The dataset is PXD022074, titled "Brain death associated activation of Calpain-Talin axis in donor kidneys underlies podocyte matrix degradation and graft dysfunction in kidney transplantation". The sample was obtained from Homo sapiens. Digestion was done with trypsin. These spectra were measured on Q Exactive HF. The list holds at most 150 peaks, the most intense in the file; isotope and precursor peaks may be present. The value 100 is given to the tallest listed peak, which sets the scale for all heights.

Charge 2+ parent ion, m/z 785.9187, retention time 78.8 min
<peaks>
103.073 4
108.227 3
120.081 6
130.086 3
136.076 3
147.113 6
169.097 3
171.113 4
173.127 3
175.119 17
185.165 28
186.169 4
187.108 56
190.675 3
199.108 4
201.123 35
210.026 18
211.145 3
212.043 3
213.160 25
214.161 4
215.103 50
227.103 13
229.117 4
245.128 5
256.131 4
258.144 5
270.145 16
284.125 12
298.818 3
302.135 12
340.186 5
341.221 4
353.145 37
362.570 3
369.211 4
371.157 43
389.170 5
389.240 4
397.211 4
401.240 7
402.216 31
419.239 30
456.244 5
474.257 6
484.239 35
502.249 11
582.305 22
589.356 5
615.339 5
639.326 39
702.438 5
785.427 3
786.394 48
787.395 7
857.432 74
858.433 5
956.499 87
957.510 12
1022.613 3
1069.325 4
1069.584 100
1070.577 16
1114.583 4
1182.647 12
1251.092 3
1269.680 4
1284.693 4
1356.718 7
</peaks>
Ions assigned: imm(F) at 120.081, imm(Y) at 136.076, VA internal at 171.113, SI-CO internal at 173.127, y1 at 175.119, IV-CO internal at 185.165, IV-CO internal iso1 at 186.169, a2 at 187.108, SI internal at 201.123, IV internal at 213.160, IV internal iso1 at 214.161, b2 at 215.103, PF internal at 245.128, b3-H2O at 284.125, b3 at 302.135, b4-H2O at 371.157, b4 at 389.170, SSII internal at 401.240, y3-NH3 at 402.216, y3 at 419.239, a5 at 474.257, b5-H2O at 484.239, b5 at 502.249, y4 at 582.305, b6 at 615.339, y5 at 639.326, y7 at 857.432, y7 iso1 at 858.433, y8 at 956.499, y8 iso1 at 957.510, y9 at 1069.584, y12 at 1356.718
Peptide matches: {"DVSSIIVAFGYPFR": "99%"}
PTMs: none
Theoretical neutral mass: 1569.8191 Da
Share of listed intensity explained: 74%
Protein match: Synaptophysin-like protein 2 (SYPL2, Q5VXT5)
Species: Homo sapiens
Observed mass: 1569.823 Da
Order not shown by the fragments: D1-V2, A8-F9, P12-F13